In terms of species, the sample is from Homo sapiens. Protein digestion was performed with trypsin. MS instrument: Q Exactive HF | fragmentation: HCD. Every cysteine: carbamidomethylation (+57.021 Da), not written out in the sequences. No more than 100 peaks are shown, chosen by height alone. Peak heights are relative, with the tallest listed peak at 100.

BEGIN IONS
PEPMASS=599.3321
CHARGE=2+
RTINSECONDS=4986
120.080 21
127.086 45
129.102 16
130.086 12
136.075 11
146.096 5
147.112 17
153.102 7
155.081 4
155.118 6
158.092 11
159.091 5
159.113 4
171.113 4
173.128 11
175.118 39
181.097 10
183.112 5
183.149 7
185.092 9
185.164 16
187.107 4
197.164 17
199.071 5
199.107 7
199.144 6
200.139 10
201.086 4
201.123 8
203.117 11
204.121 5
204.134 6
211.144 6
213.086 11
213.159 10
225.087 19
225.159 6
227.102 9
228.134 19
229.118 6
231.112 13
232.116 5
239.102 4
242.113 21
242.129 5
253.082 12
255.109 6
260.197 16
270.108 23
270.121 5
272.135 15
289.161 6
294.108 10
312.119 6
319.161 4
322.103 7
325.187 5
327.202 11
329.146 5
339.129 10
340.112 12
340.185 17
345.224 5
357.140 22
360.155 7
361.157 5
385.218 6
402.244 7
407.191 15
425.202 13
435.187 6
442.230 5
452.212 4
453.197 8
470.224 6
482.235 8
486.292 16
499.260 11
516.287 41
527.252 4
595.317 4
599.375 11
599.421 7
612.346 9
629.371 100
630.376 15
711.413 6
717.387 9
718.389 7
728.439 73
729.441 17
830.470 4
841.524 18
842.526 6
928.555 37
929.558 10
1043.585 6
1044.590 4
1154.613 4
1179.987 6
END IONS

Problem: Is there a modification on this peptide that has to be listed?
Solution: Yes, modified as follows: an acetaldehyde adduct on the N-terminus.

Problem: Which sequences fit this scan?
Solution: [Delta:H(2)C(2)]-QDSLVINLNR
Est. probability: 90%
Also possible: -

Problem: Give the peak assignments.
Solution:
| m/z | ion |
|---|---|
| 127.09 | a1 |
| 155.08 | b1 |
| 158.09 | y1-NH3 |
| 173.13 | internal SL-CO |
| 175.12 | y1 |
| 183.11 | internal SL-H2O |
| 185.16 | internal LV-CO |
| 200.14 | internal IN-CO |
| 201.12 | internal SL |
| 213.16 | internal LV |
| 228.13 | internal IN |
| 242.11 | a2 |
| 253.08 | b2-NH3 |
| 270.11 | b2 |
| 272.14 | y2-NH3 |
| 289.16 | y2 |
| 327.20 | internal VIN |
| 329.15 | a3 |
| 339.13 | b3-H2O |
| 340.11 | b3-NH3 |
| 357.14 | b3 |
| 385.22 | y3-NH3 |
| 402.24 | y3 |
| 442.23 | a4 |
| 452.21 | b4-H2O |
| 453.20 | b4-NH3 |
| 470.22 | b4 |
| 499.26 | y4-NH3 |
| 516.29 | y4 |
| 612.35 | y5-NH3 |
| 629.37 | y5 |
| 630.38 | y5 M+1 |
| 711.41 | y6-NH3 |
| 728.44 | y6 |
| 729.44 | y6 M+1 |
| 841.52 | y7 |
| 842.53 | y7 M+1 |
| 928.56 | y8 |
| 929.56 | y8 M+1 |
| 1043.59 | y9 |
| 1044.59 | y9 M+1 |